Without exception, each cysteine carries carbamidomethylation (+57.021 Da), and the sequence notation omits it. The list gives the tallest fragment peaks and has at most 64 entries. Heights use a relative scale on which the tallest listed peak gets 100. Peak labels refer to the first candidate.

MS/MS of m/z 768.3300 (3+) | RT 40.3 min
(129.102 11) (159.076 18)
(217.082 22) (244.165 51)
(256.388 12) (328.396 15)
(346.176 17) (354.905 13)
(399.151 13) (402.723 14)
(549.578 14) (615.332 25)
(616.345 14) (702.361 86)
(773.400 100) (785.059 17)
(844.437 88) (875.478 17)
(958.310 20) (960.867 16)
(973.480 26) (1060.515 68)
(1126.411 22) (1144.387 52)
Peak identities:
m/z 244.165: y2
m/z 615.332: y5
m/z 702.361: y6
m/z 773.400: y7
m/z 844.437: y8
m/z 973.480: y9
m/z 1060.515: y10
m/z 1144.387: b11
m/z 129.102: y1-H2O
m/z 159.076: a2
m/z 217.082: int SE
m/z 399.151: int PGED
First choice: DAPGEDEEEDGVSEAASLEEPK
Posterior probability: 0.90
Explained intensity: 75% | Organism: Homo sapiens

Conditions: Species: Homo sapiens. Enzyme: trypsin. Note that fragmentation was by HCD.